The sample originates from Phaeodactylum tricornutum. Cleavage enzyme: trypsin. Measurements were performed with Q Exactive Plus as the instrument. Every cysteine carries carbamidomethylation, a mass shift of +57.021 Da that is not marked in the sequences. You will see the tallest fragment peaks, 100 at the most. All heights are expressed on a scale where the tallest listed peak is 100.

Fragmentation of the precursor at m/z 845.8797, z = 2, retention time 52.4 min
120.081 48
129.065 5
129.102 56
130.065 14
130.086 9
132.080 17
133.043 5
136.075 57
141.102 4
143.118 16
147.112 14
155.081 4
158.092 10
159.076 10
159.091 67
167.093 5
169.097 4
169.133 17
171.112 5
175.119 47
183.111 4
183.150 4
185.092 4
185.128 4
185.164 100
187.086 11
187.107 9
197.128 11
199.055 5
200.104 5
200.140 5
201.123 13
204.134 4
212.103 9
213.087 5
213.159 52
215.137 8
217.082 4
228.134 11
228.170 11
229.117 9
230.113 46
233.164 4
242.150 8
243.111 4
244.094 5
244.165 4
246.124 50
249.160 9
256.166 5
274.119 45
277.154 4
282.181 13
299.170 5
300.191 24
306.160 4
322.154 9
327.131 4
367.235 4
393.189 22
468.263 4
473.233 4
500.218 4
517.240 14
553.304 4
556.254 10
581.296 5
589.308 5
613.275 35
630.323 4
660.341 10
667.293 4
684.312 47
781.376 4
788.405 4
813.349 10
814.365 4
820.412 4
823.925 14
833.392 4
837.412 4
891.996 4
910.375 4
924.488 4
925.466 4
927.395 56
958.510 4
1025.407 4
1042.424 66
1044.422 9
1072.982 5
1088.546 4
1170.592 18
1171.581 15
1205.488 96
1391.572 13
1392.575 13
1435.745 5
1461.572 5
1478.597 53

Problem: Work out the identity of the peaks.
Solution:
185.164,a2
1205.488,y10
159.091,imm(W)
1042.424,y9
136.075,imm(Y)
927.395,y8
1478.597,y12
213.159,b2
246.124,internal SW-CO
684.312,y6
175.119,y1
274.119,internal SW
613.275,y5
300.191,b3
393.189,y3
282.181,b3-H2O
1392.575,y11 13C
1391.572,y11
813.349,y7
158.092,y1-NH3
556.254,y4
187.107,internal VS
244.094,internal NE
1461.572,y12-NH3
129.065,internal AG
169.097,internal VS-H2O
910.375,y8-NH3
468.263,b4-H2O
306.160,y2

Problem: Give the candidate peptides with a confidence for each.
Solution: LVSWYDNEAGYSMR
Confidence: 0.99
Also possible: nothing close

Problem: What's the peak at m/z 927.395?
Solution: The peak at m/z 927.395 is assigned to y8, which represents the last 8 residues (NEAGYSMR), charge 1+.